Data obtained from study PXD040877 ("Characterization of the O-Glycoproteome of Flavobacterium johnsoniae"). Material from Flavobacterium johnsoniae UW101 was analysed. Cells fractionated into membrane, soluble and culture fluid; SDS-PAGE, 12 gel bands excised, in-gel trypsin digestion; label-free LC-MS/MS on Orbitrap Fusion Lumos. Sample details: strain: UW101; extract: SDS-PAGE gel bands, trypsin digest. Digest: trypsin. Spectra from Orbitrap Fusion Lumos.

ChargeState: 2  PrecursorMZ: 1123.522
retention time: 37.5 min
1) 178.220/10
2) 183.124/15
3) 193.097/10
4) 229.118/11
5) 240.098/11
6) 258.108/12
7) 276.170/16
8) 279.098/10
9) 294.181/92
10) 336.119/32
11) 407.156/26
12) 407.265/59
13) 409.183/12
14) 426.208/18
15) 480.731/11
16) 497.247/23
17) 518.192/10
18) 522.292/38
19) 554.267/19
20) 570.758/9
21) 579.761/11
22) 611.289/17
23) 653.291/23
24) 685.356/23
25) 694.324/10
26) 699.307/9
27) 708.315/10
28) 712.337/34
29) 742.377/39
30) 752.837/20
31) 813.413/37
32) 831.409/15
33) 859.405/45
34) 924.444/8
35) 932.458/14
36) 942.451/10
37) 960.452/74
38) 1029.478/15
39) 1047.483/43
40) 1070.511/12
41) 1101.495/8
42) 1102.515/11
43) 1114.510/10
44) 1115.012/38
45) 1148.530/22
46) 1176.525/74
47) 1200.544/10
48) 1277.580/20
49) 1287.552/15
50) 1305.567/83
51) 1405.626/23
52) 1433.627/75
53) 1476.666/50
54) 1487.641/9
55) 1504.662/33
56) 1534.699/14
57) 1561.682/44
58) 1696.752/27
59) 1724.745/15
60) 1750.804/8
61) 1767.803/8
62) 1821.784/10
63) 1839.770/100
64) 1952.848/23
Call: [Delta:H(2)C(2)]-RNEAGGTFTSEEQAGYDLFK
How sure: leaning, 75%
Measured neutral mass: 2245.029 Da
Labelled peaks: 294.181 [y2]; 407.265 [y3]; 522.292 [y4]; 685.356 [y5]; 742.377 [y6]; 813.413 [y7]; 1070.511 [y9]; 694.324 [y12(2+)]; 1534.699 [y13]; 183.124 [b1]; 426.208 [b3]; 497.247 [b4]; 554.267 [b5]; 611.289 [b6]; 712.337 [b7]; 859.405 [b8]; 960.452 [b9]; 1047.483 [b10]; 1176.525 [b11]; 1305.567 [b12]; 653.291 [b12(2+)]; 1433.627 [b13]; 1504.662 [b14]; 752.837 [b14(2+)]; 1561.682 [b15]; 1724.745 [b16]; 1839.770 [b17]; 1952.848 [b18]; 276.170 [y2-H2O]; 924.444 [y8-NH3]; 409.183 [b3-NH3]; 942.451 [b9-H2O]; 1029.478 [b10-H2O]; 579.761 [b11-H2O(2+)]; 1287.552 [b12-H2O]; 708.315 [b13-H2O(2+)]; 1487.641 [b14-NH3]; 831.409 [a8]; 932.458 [a9]; 1148.530 [a11]; 1277.580 [a12]; 1405.626 [a13]; 1476.666 [a14]; 1696.752 [a16]; 1114.510 [precursor-H2O(2+)]; 1115.012 [precursor-NH3(2+)]; 229.118 [int(DL)]; 240.098 [int(EQ-H2O)]; 258.108 [int(EQ)]; 279.098 [int(YD)]; 336.119 [int(GYD)]; 407.156 [int(AGYD)]